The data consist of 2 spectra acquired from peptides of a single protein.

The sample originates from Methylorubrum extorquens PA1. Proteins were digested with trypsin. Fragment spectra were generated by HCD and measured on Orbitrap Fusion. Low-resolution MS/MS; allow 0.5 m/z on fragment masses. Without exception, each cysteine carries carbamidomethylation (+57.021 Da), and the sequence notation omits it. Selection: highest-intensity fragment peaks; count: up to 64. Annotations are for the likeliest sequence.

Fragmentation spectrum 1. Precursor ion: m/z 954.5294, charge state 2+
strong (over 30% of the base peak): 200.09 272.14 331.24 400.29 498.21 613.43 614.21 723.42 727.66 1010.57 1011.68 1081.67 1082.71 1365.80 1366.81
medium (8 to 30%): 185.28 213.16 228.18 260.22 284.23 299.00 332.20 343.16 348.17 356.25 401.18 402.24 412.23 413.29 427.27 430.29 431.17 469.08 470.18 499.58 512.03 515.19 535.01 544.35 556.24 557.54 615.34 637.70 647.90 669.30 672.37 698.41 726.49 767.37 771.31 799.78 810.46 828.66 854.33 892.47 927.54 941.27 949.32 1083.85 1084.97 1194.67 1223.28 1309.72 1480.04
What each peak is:
272.14	y2 +PR
343.16	y3 +A
400.29	y4 +G
556.24	y6 +GV
613.43	y7 +G
726.49	y8 +I
1010.57	y11 +GNL
1081.67	y12 +A
1194.67	y13 +L
1365.80	y15 +GN
331.24	b3 +MAQ
430.29	b4 +V
185.28	b2-H2O
412.23	b4-H2O
413.29	b4-NH3
810.46	b8-NH3
927.54	a10
1011.68	y11 13C
Call: MAQVLGNLAGNLIGGVGAPR
Assignment confidence: 0.99
Competing matches: none

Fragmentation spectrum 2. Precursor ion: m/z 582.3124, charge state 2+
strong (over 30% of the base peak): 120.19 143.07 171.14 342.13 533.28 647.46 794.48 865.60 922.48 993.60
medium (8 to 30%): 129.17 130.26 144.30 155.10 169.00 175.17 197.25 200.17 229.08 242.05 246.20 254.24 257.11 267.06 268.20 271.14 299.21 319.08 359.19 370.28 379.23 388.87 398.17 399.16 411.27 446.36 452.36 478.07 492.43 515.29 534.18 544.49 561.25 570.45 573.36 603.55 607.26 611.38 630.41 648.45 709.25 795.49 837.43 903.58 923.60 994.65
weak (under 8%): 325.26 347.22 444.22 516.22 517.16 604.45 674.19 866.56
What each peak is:
175.17	y1 +R
246.20	y2 +A
359.19	y3 +I
446.36	y4 +S
533.28	y5 +S
647.46	y6 +N
794.48	y7 +F
865.60	y8 +A
922.48	y9 +G
993.60	y10 +A
171.14	b2 +GL
242.05	b3 +A
299.21	b4 +G
370.28	b5 +A
515.29	y5-H2O
630.41	y6-NH3
143.07	a2
271.14	a4
573.36	prec-H2O(2+)
120.19	immonium F
534.18	y5 13C
648.45	y6 13C
795.49	y7 13C
866.56	y8 13C
923.60	y9 13C
994.65	y10 13C
Call: GLAGAFNSSIAR
Assignment confidence: 0.99
Competing matches: none

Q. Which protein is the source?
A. ATP synthase gamma chain (atpG, A9W2R2).

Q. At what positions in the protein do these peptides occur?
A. MAQVLGNLAGNLIGGVGAPR (49-68), GLAGAFNSSIAR (89-100).

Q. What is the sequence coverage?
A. Of the 296 residues in the protein, the peptides cover 32, or 11%.